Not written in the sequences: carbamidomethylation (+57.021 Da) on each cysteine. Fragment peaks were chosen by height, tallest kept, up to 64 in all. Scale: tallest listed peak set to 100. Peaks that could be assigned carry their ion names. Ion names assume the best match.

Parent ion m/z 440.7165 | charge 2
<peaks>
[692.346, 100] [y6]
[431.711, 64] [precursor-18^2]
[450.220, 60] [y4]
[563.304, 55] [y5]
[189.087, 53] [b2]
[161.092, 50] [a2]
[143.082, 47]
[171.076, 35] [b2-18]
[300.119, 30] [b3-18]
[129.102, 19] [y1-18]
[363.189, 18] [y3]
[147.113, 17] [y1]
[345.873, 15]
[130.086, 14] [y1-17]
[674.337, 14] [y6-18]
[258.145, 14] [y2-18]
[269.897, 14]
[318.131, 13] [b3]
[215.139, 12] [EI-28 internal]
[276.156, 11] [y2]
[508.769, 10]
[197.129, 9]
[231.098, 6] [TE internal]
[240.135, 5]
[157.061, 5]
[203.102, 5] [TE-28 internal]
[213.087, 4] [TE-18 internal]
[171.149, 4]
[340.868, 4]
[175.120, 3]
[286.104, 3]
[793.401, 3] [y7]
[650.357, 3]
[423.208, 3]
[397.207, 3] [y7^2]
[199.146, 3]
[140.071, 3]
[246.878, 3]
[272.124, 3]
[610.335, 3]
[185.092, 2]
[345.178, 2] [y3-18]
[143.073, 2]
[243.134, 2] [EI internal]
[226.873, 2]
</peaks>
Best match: STEISSEK
Assignment confidence: secure
Modified residues: none
Molecular formula: C35H61N9O17
Calculated monoisotopic mass: 879.4185 Da
Error: -0.1 ppm
Intensity explained: 81%
Bond coverage: 7 of 7
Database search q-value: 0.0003
Protein: RCR-type E3 ubiquitin transferase (DDB_G0284853, Q54P29)
Location: 3024-3031
Species: Dictyostelium discoideum
Neutral mass: 879.418 Da

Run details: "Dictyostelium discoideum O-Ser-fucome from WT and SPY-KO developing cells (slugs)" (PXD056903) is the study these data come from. The sample originates from Dictyostelium discoideum. Experimental condition: strain: AX3; genotype: wild type; treatment: immunoprecipitation with anti-O-Ser-fucose antibody; extract: anti-FOS immunoprecipitate. Digest: trypsin. Peptides were fragmented with HCD and the spectra were recorded on Q Exactive Plus.